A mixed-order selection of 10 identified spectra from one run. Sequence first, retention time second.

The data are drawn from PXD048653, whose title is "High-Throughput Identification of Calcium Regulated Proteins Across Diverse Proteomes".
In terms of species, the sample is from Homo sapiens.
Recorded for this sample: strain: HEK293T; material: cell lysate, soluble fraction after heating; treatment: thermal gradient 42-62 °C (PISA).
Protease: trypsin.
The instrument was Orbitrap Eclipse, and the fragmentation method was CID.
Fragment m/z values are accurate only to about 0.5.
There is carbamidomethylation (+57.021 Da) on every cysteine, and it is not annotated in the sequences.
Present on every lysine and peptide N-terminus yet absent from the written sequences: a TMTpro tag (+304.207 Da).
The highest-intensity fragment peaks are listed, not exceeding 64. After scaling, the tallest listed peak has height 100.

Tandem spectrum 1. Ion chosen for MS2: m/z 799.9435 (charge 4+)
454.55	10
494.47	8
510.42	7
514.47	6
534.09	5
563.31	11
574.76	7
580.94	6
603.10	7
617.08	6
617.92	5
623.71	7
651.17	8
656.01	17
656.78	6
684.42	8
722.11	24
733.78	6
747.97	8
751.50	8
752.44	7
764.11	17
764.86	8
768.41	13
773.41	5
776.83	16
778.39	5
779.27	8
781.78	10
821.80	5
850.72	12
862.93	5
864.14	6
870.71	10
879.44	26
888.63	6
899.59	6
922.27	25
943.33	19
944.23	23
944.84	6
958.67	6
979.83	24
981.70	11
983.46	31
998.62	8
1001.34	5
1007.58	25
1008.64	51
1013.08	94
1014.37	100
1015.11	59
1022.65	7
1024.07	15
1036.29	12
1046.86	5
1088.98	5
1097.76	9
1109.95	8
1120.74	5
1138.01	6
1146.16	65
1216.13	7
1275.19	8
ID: EETSRPPMPLITTEALQMVQLRPVR
Confidence in the match: confident
Could also be: none close
Peaks accounted for:
454.55	10 <b5++>
494.47	8 <none>
510.42	7 <none>
514.47	6 <none>
534.09	5 <none>
563.31	11 <b2>
574.76	7 <none>
580.94	6 <none>
603.10	7 <none>
617.08	6 <none>
617.92	5 <none>
623.71	7 <none>
651.17	8 <none>
656.01	17 <y11++ or y17+++>
656.78	6 <none>
684.42	8 <none>
722.11	24 <b10++>
733.78	6 <none>
747.97	8 <none>
751.50	8 <none>
752.44	7 <none>
764.11	17 <y20+++>
764.86	8 <none>
768.41	13 <y6>
773.41	5 <none>
776.83	16 <none>
778.39	5 <b11++>
779.27	8 <none>
781.78	10 <none>
821.80	5 <none>
850.72	12 <none>
862.93	5 <none>
864.14	6 <none>
870.71	10 <b13-H2O++>
879.44	26 <b13++ or a5>
888.63	6 <none>
899.59	6 <none>
922.27	25 <none>
943.33	19 <none>
944.23	23 <b14++>
944.84	6 <none>
958.67	6 <none>
979.83	24 <b15++>
981.70	11 <none>
983.46	31 <y17++>
998.62	8 <y8>
1001.34	5 <none>
1007.58	25 <none>
1008.64	51 <b24+++>
1013.08	94 <none>
1014.37	100 <none>
1015.11	59 <none>
1022.65	7 <none>
1024.07	15 <none>
1036.29	12 <b16++>
1046.86	5 <none>
1088.98	5 <none>
1097.76	9 <none>
1109.95	8 <none>
1120.74	5 <none>
1138.01	6 <none>
1146.16	65 <none>
1216.13	7 <none>
1275.19	8 <none>
Eluted at 162.0 min

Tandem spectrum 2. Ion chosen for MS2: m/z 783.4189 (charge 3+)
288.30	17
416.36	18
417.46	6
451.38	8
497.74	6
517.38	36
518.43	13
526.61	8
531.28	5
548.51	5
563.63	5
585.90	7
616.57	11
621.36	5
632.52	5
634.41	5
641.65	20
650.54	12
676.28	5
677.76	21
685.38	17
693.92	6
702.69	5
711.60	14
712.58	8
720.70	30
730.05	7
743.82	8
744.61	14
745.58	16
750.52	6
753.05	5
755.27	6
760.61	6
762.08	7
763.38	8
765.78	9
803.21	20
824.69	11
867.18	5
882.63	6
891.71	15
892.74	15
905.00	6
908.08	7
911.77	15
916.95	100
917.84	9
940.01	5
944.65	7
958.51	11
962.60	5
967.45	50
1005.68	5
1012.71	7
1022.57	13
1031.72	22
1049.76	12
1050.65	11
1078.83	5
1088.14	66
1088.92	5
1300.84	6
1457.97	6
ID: ASTIFSTGTESAFQVTQIR
Confidence in the match: confident
Could also be: none close
Peaks accounted for:
288.30	17 <y2>
416.36	18 <y3>
417.46	6 <y3 isotope>
451.38	8 <none>
497.74	6 <none>
517.38	36 <y4>
518.43	13 <y4 isotope>
526.61	8 <none>
531.28	5 <none>
548.51	5 <none>
563.63	5 <none>
585.90	7 <b9++>
616.57	11 <y5>
621.36	5 <none>
632.52	5 <none>
634.41	5 <none>
641.65	20 <b10-H2O++>
650.54	12 <b10++>
676.28	5 <none>
677.76	21 <b4>
685.38	17 <none>
693.92	6 <none>
702.69	5 <none>
711.60	14 <none>
712.58	8 <none>
720.70	30 <b12-H2O++>
730.05	7 <none>
743.82	8 <none>
744.61	14 <y6>
745.58	16 <none>
750.52	6 <none>
753.05	5 <none>
755.27	6 <none>
760.61	6 <none>
762.08	7 <none>
763.38	8 <y14++>
765.78	9 <none>
803.21	20 <b13++>
824.69	11 <b5>
867.18	5 <b14++>
882.63	6 <none>
891.71	15 <y7>
892.74	15 <none>
905.00	6 <none>
908.08	7 <none>
911.77	15 <b6>
916.95	100 <b15++>
917.84	9 <none>
940.01	5 <none>
944.65	7 <y8-H2O>
958.51	11 <none>
962.60	5 <y8>
967.45	50 <b16++>
1005.68	5 <none>
1012.71	7 <b7>
1022.57	13 <none>
1031.72	22 <none>
1049.76	12 <y9>
1050.65	11 <none>
1078.83	5 <b18-H2O++>
1088.14	66 <none>
1088.92	5 <none>
1300.84	6 <none>
1457.97	6 <b12>
Eluted at 136.4 min

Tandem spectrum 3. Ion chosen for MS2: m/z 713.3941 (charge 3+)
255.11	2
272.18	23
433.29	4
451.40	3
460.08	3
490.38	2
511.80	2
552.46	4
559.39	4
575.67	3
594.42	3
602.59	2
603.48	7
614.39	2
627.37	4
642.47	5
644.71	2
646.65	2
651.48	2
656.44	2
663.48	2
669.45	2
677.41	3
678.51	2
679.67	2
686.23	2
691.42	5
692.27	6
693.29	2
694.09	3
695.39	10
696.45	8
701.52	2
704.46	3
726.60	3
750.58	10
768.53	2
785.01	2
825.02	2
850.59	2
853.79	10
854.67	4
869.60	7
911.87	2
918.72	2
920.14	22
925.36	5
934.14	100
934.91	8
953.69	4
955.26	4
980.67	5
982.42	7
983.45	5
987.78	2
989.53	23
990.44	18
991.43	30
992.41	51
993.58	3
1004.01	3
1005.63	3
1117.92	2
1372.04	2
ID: QGIFPASYVQVSREPR
Confidence in the match: confident
Could also be: none close
Peaks accounted for:
255.11	2 <none>
272.18	23 <y2>
433.29	4 <b1>
451.40	3 <none>
460.08	3 <none>
490.38	2 <b2>
511.80	2 <none>
552.46	4 <none>
559.39	4 <none>
575.67	3 <none>
594.42	3 <none>
602.59	2 <none>
603.48	7 <b3>
614.39	2 <none>
627.37	4 <y5-NH3>
642.47	5 <none>
644.71	2 <none>
646.65	2 <none>
651.48	2 <none>
656.44	2 <none>
663.48	2 <none>
669.45	2 <none>
677.41	3 <none>
678.51	2 <none>
679.67	2 <none>
686.23	2 <none>
691.42	5 <none>
692.27	6 <none>
693.29	2 <none>
694.09	3 <none>
695.39	10 <none>
696.45	8 <none>
701.52	2 <none>
704.46	3 <none>
726.60	3 <none>
750.58	10 <b4>
768.53	2 <y13++>
785.01	2 <none>
825.02	2 <y14++>
850.59	2 <none>
853.79	10 <y15++>
854.67	4 <none>
869.60	7 <b13++>
911.87	2 <none>
918.72	2 <none>
920.14	22 <none>
925.36	5 <none>
934.14	100 <b14++>
934.91	8 <none>
953.69	4 <none>
955.26	4 <none>
980.67	5 <none>
982.42	7 <none>
983.45	5 <none>
987.78	2 <none>
989.53	23 <none>
990.44	18 <none>
991.43	30 <none>
992.41	51 <none>
993.58	3 <none>
1004.01	3 <none>
1005.63	3 <b7>
1117.92	2 <none>
1372.04	2 <none>
Eluted at 71.2 min

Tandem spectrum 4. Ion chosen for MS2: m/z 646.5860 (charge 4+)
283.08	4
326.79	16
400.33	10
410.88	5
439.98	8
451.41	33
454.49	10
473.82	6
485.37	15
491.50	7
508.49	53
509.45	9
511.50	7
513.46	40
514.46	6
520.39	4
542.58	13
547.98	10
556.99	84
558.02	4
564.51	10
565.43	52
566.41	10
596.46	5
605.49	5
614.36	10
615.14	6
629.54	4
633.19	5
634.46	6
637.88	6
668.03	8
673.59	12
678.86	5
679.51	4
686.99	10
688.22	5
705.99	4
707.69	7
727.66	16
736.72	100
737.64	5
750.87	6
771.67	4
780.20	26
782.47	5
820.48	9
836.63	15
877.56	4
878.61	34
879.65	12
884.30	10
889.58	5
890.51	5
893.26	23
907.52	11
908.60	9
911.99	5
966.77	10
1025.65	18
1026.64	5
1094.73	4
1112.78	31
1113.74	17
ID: LTDEDFSPFGSGGGLFSGGK
Confidence in the match: confident
Could also be: none close
Peaks accounted for:
283.08	4 <none>
326.79	16 <y4++>
400.33	10 <y5++>
410.88	5 <none>
439.98	8 <b5++>
451.41	33 <y1>
454.49	10 <none>
473.82	6 <none>
485.37	15 <y7++>
491.50	7 <none>
508.49	53 <y2>
509.45	9 <y2 isotope>
511.50	7 <none>
513.46	40 <b6++>
514.46	6 <none>
520.39	4 <none>
542.58	13 <y9++>
547.98	10 <none>
556.99	84 <b7++>
558.02	4 <none>
564.51	10 <none>
565.43	52 <y3>
566.41	10 <y3 isotope>
596.46	5 <none>
605.49	5 <none>
614.36	10 <y11++>
615.14	6 <none>
629.54	4 <none>
633.19	5 <none>
634.46	6 <none>
637.88	6 <none>
668.03	8 <none>
673.59	12 <none>
678.86	5 <none>
679.51	4 <none>
686.99	10 <none>
688.22	5 <none>
705.99	4 <none>
707.69	7 <b10++>
727.66	16 <y13-H2O++>
736.72	100 <y13++>
737.64	5 <none>
750.87	6 <none>
771.67	4 <none>
780.20	26 <y14++>
782.47	5 <none>
820.48	9 <none>
836.63	15 <b14++>
877.56	4 <none>
878.61	34 <b5>
879.65	12 <b5 isotope>
884.30	10 <b15-H2O++>
889.58	5 <none>
890.51	5 <none>
893.26	23 <b15++>
907.52	11 <none>
908.60	9 <none>
911.99	5 <none>
966.77	10 <b16++ or y17-H2O++>
1025.65	18 <b6>
1026.64	5 <none>
1094.73	4 <b7-H2O>
1112.78	31 <b7>
1113.74	17 <b7 isotope>
Eluted at 161.3 min

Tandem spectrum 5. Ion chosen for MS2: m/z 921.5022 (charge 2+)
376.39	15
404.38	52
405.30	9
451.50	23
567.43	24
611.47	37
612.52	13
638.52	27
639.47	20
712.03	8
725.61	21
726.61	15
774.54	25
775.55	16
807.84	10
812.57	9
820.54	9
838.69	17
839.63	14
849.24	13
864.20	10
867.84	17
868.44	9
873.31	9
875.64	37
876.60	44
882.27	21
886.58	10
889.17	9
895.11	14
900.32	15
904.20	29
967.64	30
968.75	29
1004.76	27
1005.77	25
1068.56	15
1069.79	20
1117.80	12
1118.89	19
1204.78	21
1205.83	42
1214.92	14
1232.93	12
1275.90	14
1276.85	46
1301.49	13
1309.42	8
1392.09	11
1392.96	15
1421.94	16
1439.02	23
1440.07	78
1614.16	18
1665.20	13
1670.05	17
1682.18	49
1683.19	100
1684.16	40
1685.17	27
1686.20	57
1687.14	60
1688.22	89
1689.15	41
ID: VYASLETYCK
Confidence in the match: confident
Could also be: none close
Peaks accounted for:
376.39	15 <a1>
404.38	52 <b1>
405.30	9 <b1 isotope>
451.50	23 <y1>
567.43	24 <b2>
611.47	37 <y2>
612.52	13 <y2 isotope>
638.52	27 <b3>
639.47	20 <none>
712.03	8 <none>
725.61	21 <b4>
726.61	15 <none>
774.54	25 <y3>
775.55	16 <none>
807.84	10 <none>
812.57	9 <none>
820.54	9 <b5-H2O>
838.69	17 <b5>
839.63	14 <none>
849.24	13 <none>
864.20	10 <none>
867.84	17 <none>
868.44	9 <none>
873.31	9 <none>
875.64	37 <y4>
876.60	44 <none>
882.27	21 <none>
886.58	10 <none>
889.17	9 <none>
895.11	14 <none>
900.32	15 <none>
904.20	29 <none>
967.64	30 <b6>
968.75	29 <none>
1004.76	27 <y5>
1005.77	25 <none>
1068.56	15 <none>
1069.79	20 <none>
1117.80	12 <y6>
1118.89	19 <none>
1204.78	21 <y7>
1205.83	42 <none>
1214.92	14 <none>
1232.93	12 <none>
1275.90	14 <y8>
1276.85	46 <none>
1301.49	13 <none>
1309.42	8 <none>
1392.09	11 <none>
1392.96	15 <none>
1421.94	16 <none>
1439.02	23 <none>
1440.07	78 <none>
1614.16	18 <none>
1665.20	13 <none>
1670.05	17 <none>
1682.18	49 <none>
1683.19	100 <none>
1684.16	40 <none>
1685.17	27 <none>
1686.20	57 <none>
1687.14	60 <none>
1688.22	89 <none>
1689.15	41 <none>
Eluted at 79.4 min

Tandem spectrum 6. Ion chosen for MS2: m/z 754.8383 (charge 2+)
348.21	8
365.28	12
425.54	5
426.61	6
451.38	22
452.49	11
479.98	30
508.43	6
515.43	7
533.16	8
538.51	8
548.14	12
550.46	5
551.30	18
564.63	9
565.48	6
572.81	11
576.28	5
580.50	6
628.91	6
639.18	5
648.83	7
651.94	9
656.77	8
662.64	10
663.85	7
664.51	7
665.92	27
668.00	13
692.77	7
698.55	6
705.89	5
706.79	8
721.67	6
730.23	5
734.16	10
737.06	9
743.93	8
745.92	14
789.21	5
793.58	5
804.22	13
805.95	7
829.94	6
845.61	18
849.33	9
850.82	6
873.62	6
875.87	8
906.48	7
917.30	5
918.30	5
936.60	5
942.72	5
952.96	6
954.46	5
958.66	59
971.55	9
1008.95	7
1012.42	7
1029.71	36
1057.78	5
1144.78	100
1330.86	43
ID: DFDYIADWC
Confidence in the match: confident
Could also be: none close
Peaks accounted for:
348.21	8 <none>
365.28	12 <y2>
425.54	5 <none>
426.61	6 <none>
451.38	22 <none>
452.49	11 <none>
479.98	30 <y3>
508.43	6 <none>
515.43	7 <none>
533.16	8 <none>
538.51	8 <none>
548.14	12 <none>
550.46	5 <none>
551.30	18 <y4>
564.63	9 <none>
565.48	6 <none>
572.81	11 <none>
576.28	5 <none>
580.50	6 <none>
628.91	6 <none>
639.18	5 <none>
648.83	7 <none>
651.94	9 <none>
656.77	8 <none>
662.64	10 <none>
663.85	7 <none>
664.51	7 <none>
665.92	27 <none>
668.00	13 <none>
692.77	7 <none>
698.55	6 <none>
705.89	5 <none>
706.79	8 <none>
721.67	6 <none>
730.23	5 <none>
734.16	10 <none>
737.06	9 <none>
743.93	8 <none>
745.92	14 <precursor-H2O++>
789.21	5 <none>
793.58	5 <none>
804.22	13 <none>
805.95	7 <none>
829.94	6 <none>
845.61	18 <b4>
849.33	9 <none>
850.82	6 <none>
873.62	6 <none>
875.87	8 <none>
906.48	7 <none>
917.30	5 <none>
918.30	5 <none>
936.60	5 <none>
942.72	5 <y7>
952.96	6 <none>
954.46	5 <none>
958.66	59 <b5>
971.55	9 <none>
1008.95	7 <none>
1012.42	7 <none>
1029.71	36 <b6>
1057.78	5 <none>
1144.78	100 <b7>
1330.86	43 <b8>
Eluted at 139.9 min

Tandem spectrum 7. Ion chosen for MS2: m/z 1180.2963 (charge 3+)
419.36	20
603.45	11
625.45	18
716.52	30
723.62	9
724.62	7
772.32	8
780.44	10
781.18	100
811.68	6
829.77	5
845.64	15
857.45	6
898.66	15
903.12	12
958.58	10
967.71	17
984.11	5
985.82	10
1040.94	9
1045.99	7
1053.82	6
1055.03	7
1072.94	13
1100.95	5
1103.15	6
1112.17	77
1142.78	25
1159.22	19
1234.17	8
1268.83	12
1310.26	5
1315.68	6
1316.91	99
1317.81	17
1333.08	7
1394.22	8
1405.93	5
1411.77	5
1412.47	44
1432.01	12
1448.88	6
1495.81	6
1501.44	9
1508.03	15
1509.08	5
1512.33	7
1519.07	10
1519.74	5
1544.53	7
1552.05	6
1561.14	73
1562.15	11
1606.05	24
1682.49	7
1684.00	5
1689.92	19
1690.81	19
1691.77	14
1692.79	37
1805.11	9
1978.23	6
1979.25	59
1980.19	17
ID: NPSLPSKLDPFESSDPFSSSSVSSK
Confidence in the match: confident
Could also be: none close
Peaks accounted for:
419.36	20 <b1>
603.45	11 <b3>
625.45	18 <y3>
716.52	30 <b4>
723.62	9 <b8++>
724.62	7 <none>
772.32	8 <none>
780.44	10 <none>
781.18	100 <b9++>
811.68	6 <y5>
829.77	5 <b10++>
845.64	15 <none>
857.45	6 <none>
898.66	15 <y6>
903.12	12 <b11++>
958.58	10 <none>
967.71	17 <b12++ or y7-H2O>
984.11	5 <none>
985.82	10 <y7>
1040.94	9 <none>
1045.99	7 <b14-H2O++>
1053.82	6 <none>
1055.03	7 <b14++>
1072.94	13 <y8>
1100.95	5 <none>
1103.15	6 <none>
1112.17	77 <b15++>
1142.78	25 <none>
1159.22	19 <none>
1234.17	8 <b17++>
1268.83	12 <b18-H2O++>
1310.26	5 <none>
1315.68	6 <none>
1316.91	99 <y10>
1317.81	17 <y10 isotope>
1333.08	7 <b7>
1394.22	8 <none>
1405.93	5 <none>
1411.77	5 <none>
1412.47	44 <y21++>
1432.01	12 <y11>
1448.88	6 <b22-H2O++>
1495.81	6 <none>
1501.44	9 <b23++>
1508.03	15 <none>
1509.08	5 <none>
1512.33	7 <y23++>
1519.07	10 <y12>
1519.74	5 <none>
1544.53	7 <none>
1552.05	6 <y24-H2O++>
1561.14	73 <b9 or y24++>
1562.15	11 <none>
1606.05	24 <y13>
1682.49	7 <none>
1684.00	5 <none>
1689.92	19 <none>
1690.81	19 <none>
1691.77	14 <none>
1692.79	37 <none>
1805.11	9 <b11>
1978.23	6 <none>
1979.25	59 <y16>
1980.19	17 <y16 isotope>
Eluted at 141.0 min

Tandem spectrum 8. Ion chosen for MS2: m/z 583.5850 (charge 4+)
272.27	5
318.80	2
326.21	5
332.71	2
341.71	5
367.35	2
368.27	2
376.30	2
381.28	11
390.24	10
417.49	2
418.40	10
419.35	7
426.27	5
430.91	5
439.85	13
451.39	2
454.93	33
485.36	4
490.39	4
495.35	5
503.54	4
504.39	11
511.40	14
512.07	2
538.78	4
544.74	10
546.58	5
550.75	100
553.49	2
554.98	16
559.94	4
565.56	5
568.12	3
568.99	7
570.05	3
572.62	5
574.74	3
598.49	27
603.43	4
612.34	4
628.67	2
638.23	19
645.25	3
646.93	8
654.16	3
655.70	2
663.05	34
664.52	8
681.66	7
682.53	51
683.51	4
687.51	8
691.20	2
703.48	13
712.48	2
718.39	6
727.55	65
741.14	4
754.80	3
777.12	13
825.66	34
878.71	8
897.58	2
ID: IYTPVEESSIGKFPR
Confidence in the match: confident
Could also be: none close
Peaks accounted for:
272.27	5 <y2>
318.80	2 <none>
326.21	5 <none>
332.71	2 <none>
341.71	5 <none>
367.35	2 <none>
368.27	2 <none>
376.30	2 <none>
381.28	11 <none>
390.24	10 <a1 or b4++>
417.49	2 <none>
418.40	10 <b1>
419.35	7 <none>
426.27	5 <none>
430.91	5 <none>
439.85	13 <b5++>
451.39	2 <none>
454.93	33 <y5++>
485.36	4 <none>
490.39	4 <none>
495.35	5 <none>
503.54	4 <none>
504.39	11 <b6++>
511.40	14 <y6++>
512.07	2 <none>
538.78	4 <none>
544.74	10 <none>
546.58	5 <none>
550.75	100 <y12+++>
553.49	2 <a2>
554.98	16 <y7++>
559.94	4 <none>
565.56	5 <none>
568.12	3 <none>
568.99	7 <none>
570.05	3 <none>
572.62	5 <none>
574.74	3 <none>
598.49	27 <y8++>
603.43	4 <none>
612.34	4 <none>
628.67	2 <none>
638.23	19 <none>
645.25	3 <none>
646.93	8 <none>
654.16	3 <none>
655.70	2 <none>
663.05	34 <y9++>
664.52	8 <b3-H2O>
681.66	7 <none>
682.53	51 <b3>
683.51	4 <b3 isotope>
687.51	8 <none>
691.20	2 <none>
703.48	13 <b10-H2O++>
712.48	2 <none>
718.39	6 <none>
727.55	65 <y10++>
741.14	4 <none>
754.80	3 <none>
777.12	13 <y11++>
825.66	34 <y12++>
878.71	8 <b5>
897.58	2 <none>
Eluted at 95.4 min

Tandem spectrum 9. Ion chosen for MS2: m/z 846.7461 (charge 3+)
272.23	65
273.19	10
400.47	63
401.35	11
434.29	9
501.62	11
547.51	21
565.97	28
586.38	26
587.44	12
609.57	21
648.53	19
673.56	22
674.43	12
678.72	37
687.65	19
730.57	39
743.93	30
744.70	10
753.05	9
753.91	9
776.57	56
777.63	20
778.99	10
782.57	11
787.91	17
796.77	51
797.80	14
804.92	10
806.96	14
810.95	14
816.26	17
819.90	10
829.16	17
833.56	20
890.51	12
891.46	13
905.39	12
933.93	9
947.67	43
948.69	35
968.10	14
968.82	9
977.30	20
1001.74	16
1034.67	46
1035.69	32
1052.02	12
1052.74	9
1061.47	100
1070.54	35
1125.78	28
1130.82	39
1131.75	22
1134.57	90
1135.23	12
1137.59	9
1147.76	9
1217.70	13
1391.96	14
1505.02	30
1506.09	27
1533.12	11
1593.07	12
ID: ELTQGPAESSSLSGCGSWQPR
Confidence in the match: confident
Could also be: none close
Peaks accounted for:
272.23	65 <y2>
273.19	10 <none>
400.47	63 <y3>
401.35	11 <y3 isotope>
434.29	9 <none>
501.62	11 <b7++>
547.51	21 <b2>
565.97	28 <none>
586.38	26 <y4>
587.44	12 <y4 isotope>
609.57	21 <none>
648.53	19 <b3>
673.56	22 <y5>
674.43	12 <y5 isotope>
678.72	37 <none>
687.65	19 <b11-H2O++>
730.57	39 <y6>
743.93	30 <none>
744.70	10 <none>
753.05	9 <b12++>
753.91	9 <none>
776.57	56 <b4>
777.63	20 <b4 isotope>
778.99	10 <none>
782.57	11 <none>
787.91	17 <none>
796.77	51 <b13++>
797.80	14 <none>
804.92	10 <y15++>
806.96	14 <none>
810.95	14 <none>
816.26	17 <b14-H2O++>
819.90	10 <none>
829.16	17 <none>
833.56	20 <b5>
890.51	12 <y7>
891.46	13 <none>
905.39	12 <b15++>
933.93	9 <b16++>
947.67	43 <y8>
948.69	35 <none>
968.10	14 <none>
968.82	9 <none>
977.30	20 <b17++>
1001.74	16 <b7>
1034.67	46 <y9>
1035.69	32 <y9 isotope>
1052.02	12 <none>
1052.74	9 <none>
1061.47	100 <b18-H2O++>
1070.54	35 <none>
1125.78	28 <none>
1130.82	39 <b8>
1131.75	22 <b8 isotope>
1134.57	90 <none>
1135.23	12 <none>
1137.59	9 <none>
1147.76	9 <y10>
1217.70	13 <y11-NH3 or b9>
1391.96	14 <b11>
1505.02	30 <b12>
1506.09	27 <b12 isotope>
1533.12	11 <none>
1593.07	12 <none>
Eluted at 66.1 min

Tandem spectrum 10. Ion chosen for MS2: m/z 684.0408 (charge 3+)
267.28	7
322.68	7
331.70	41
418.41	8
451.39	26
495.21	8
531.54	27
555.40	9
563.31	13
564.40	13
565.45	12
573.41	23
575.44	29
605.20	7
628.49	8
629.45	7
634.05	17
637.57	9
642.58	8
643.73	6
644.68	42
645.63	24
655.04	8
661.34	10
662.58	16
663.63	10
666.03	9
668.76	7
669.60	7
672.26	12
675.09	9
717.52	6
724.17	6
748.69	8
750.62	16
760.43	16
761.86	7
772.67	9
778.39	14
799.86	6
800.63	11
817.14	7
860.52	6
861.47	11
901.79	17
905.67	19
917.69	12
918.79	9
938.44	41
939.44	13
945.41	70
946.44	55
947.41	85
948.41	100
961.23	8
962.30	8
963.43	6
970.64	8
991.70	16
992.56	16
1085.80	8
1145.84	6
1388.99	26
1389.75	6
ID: LLIQESVWDEAMRR
Confidence in the match: confident
Could also be: none close
Peaks accounted for:
267.28	7 <y4++>
322.68	7 <none>
331.70	41 <none>
418.41	8 <b1>
451.39	26 <none>
495.21	8 <none>
531.54	27 <b2>
555.40	9 <none>
563.31	13 <none>
564.40	13 <none>
565.45	12 <none>
573.41	23 <none>
575.44	29 <y9++>
605.20	7 <none>
628.49	8 <b8-H2O++>
629.45	7 <none>
634.05	17 <none>
637.57	9 <b8++>
642.58	8 <none>
643.73	6 <none>
644.68	42 <b3>
645.63	24 <none>
655.04	8 <none>
661.34	10 <none>
662.58	16 <y5>
663.63	10 <none>
666.03	9 <none>
668.76	7 <none>
669.60	7 <none>
672.26	12 <none>
675.09	9 <none>
717.52	6 <none>
724.17	6 <none>
748.69	8 <none>
750.62	16 <b10-H2O++>
760.43	16 <y12++ or y6-NH3>
761.86	7 <none>
772.67	9 <b4>
778.39	14 <none>
799.86	6 <none>
800.63	11 <none>
817.14	7 <y13++>
860.52	6 <b12++>
861.47	11 <none>
901.79	17 <b5>
905.67	19 <none>
917.69	12 <none>
918.79	9 <none>
938.44	41 <b13++>
939.44	13 <none>
945.41	70 <none>
946.44	55 <none>
947.41	85 <none>
948.41	100 <none>
961.23	8 <none>
962.30	8 <none>
963.43	6 <none>
970.64	8 <none>
991.70	16 <none>
992.56	16 <none>
1085.80	8 <none>
1145.84	6 <none>
1388.99	26 <b9>
1389.75	6 <none>
Eluted at 128.7 min